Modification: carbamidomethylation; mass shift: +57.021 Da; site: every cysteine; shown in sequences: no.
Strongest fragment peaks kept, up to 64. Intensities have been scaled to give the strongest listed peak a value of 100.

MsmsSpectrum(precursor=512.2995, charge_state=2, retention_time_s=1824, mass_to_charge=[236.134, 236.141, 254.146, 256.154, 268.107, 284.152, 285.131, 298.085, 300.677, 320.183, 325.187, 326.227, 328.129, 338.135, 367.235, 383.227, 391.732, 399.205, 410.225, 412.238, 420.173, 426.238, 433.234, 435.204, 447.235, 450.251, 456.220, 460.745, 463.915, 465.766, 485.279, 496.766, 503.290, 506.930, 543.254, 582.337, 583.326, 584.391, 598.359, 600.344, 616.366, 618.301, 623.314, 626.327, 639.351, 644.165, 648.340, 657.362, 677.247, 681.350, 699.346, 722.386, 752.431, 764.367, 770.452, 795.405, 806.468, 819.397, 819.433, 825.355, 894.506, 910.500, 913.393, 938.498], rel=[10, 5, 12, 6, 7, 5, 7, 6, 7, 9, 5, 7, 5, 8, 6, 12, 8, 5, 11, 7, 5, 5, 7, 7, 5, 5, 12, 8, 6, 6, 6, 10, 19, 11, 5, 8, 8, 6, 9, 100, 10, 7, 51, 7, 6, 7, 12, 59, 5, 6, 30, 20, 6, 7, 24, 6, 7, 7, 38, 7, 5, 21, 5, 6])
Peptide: LS[Dehydrated]ALGPGGLTR
Match probability: 85%
Modified residues: dehydration on S2 | Mass error: -2.8 ppm | Bonds covered: 5 of 10 | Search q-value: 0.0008 | From protein: DNA-directed RNA polymerase subunit beta (rpoB, B8GZW7) | Protein's organism: Caulobacter vibrioides | Order not shown by the fragments: S2-A3, G7-R11
Matched peaks:
ion	m/z
b3-H2O	236.141
b3	254.146
y6++	300.677
y7-H2O++	320.183
int(LGPG)	325.187
b4	367.235
y9-H2O++	412.238
y10-NH3++	447.235
y5-H2O	485.279
y5	503.290
y6-H2O	582.337
y6-NH3	583.326
y6	600.344
y7-H2O	639.351
y7	657.362
y8-H2O	752.431
y8	770.452
y10	910.500

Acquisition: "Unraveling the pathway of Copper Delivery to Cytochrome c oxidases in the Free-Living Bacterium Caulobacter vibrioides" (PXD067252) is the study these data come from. The sample is from Caulobacter vibrioides NA1000. Recorded for this sample: strain: NA1000; material: whole cells. The protein sample was treated with trypsin for digestion. Instrument = timsTOF Pro.